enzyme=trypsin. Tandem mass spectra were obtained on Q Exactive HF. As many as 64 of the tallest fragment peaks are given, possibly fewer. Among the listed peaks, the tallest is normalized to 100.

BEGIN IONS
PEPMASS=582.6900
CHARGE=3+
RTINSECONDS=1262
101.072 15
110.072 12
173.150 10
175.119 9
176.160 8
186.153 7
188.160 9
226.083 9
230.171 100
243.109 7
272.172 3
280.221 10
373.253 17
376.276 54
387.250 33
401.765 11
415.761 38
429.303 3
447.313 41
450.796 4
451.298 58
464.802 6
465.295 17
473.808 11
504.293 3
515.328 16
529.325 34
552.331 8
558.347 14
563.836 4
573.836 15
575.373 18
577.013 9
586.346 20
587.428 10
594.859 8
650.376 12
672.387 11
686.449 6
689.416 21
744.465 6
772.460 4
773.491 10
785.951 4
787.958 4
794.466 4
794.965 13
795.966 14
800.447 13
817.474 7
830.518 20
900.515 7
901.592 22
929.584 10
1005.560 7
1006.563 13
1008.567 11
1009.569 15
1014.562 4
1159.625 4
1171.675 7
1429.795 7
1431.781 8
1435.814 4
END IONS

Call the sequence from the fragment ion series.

The 3+ precursor at m/z 582.6900 corresponds to a neutral mass of 1745.048 Da.

We read the y series from the C-terminus, starting from water plus a proton (19.018):
y1 376.276: +357.258 = K(+229.16)
y2 447.313: +71.037 = A
y3 575.373: +128.060 = Q
y4 689.416: +114.043 = N
y5 817.474: +128.058 = Q
y 1159.625: +342.151 = a stretch of undetermined residues
Remainder from the last y ion to MH+: 586.43 = K(+229.16) with the terminal +229.16

From a start of one proton (1.007), the b ions read from the N-terminal end:
b1 587.428: +586.421 = K(+229.16) with the terminal +229.16
b 773.491: +186.063 = a gap that could be W, or A + D, or E + G
b 830.518: +57.027 = G
b 929.584: +99.066 = V
b 1171.675: +242.091 = a gap that could be N + Q
Subtracting water and the last b ion from MH+: 556.37 = a stretch of undetermined residues

These steps get as far as [TMT6plex]-K[TMT6plex][186.063 Da]GVQNQAK[TMT6plex], leaving the gaps open.

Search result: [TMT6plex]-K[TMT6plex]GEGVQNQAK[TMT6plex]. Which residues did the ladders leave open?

186.063 = GE (calculated 186.064)
Peptide mass: 1745.040 Da (calculated).

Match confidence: almost certain
Labelled peaks: imm. Q (101.072); tag ion (230.171); int QN (243.109); y1 (376.276); b3²⁺ (387.250); b4²⁺ (415.761); y2-H2O (429.303); y2 (447.313); b5²⁺ (465.295); b6²⁺ (529.325); y3-NH3 (558.347); y3 (575.373); prec-NH3³⁺ (577.013); b7²⁺ (586.346); b1 (587.428); b8²⁺ (650.376); y4-NH3 (672.387); y4 (689.416); b3 (773.491); y5-NH3 (800.447); y5 (817.474); b4 (830.518); a5 (901.592); b5 (929.584); y9 (1159.625); b7 (1171.675)